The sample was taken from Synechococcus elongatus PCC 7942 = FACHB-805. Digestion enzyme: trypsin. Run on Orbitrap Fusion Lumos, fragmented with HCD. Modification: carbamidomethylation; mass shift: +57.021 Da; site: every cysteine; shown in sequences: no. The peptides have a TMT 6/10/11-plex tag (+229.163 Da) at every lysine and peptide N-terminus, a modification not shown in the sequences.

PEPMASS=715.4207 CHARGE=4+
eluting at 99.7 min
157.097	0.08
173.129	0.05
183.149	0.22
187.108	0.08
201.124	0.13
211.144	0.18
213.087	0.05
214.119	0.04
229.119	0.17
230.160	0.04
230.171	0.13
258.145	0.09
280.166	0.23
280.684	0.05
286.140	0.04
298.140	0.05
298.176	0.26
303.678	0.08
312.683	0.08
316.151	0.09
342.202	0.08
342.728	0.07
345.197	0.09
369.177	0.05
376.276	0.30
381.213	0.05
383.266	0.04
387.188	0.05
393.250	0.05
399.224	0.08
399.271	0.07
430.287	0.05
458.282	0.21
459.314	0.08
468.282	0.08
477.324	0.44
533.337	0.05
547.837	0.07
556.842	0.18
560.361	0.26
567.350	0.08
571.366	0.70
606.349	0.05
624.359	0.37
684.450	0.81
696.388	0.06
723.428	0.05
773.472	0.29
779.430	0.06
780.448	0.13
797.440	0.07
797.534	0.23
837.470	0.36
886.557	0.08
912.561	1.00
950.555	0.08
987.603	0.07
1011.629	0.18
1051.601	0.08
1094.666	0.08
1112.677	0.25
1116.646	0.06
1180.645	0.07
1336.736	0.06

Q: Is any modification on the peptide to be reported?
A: Yes. Mods: oxidation on M21.

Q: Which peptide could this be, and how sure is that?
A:
* DILLLDVTPLSLGVETLGGVM[Oxidation]TK | almost certain

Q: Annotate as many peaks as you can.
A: y1+ at 376.276 | y2+ at 477.324 | y3+ at 624.359 | y3++ at 312.683 | y4+ at 723.428 | y5+ at 780.448 | y6+ at 837.470 | y7+ at 950.555 | y8+ at 1051.601 | y9+ at 1180.645 | y11+ at 1336.736 | b1+ at 345.197 | b2+ at 458.282 | b3+ at 571.366 | b4+ at 684.450 | b5+ at 797.534 | b6+ at 912.561 | b7+ at 1011.629 | b8+ at 1112.677 | y2-H2O+ at 459.314 | y2-H2O++ at 230.160 | y3-CH4SO+ at 560.361 | y3-H2O+ at 606.349 | y3-CH4SO++ at 280.684 | y3-H2O++ at 303.678 | y6-CH4SO+ at 773.472 | y7-CH4SO+ at 886.557 | y8-CH4SO+ at 987.603 | y9-CH4SO+ at 1116.646 | b8-H2O+ at 1094.666 | a2+ at 430.287 | int(GV) at 157.097 | int(VT-CO) at 173.129 | int(PL-CO) at 183.149 | int(VT) at 201.124 | int(PL) at 211.144 | int(GGV) at 214.119 | int(LD) at 229.119 | int(SLG) at 258.145 | int(VTP-H2O) at 280.166 | int(GVE) at 286.140 | int(DVT-H2O) at 298.140 | int(VTP) at 298.176 | int(DVT) at 316.151 | int(LLD) at 342.202 | int(GVET) at 387.188 | int(TPLS) at 399.224 | int(PLSLG) at 468.282 | int(PLSLGV) at 567.350 | tag ion at 230.171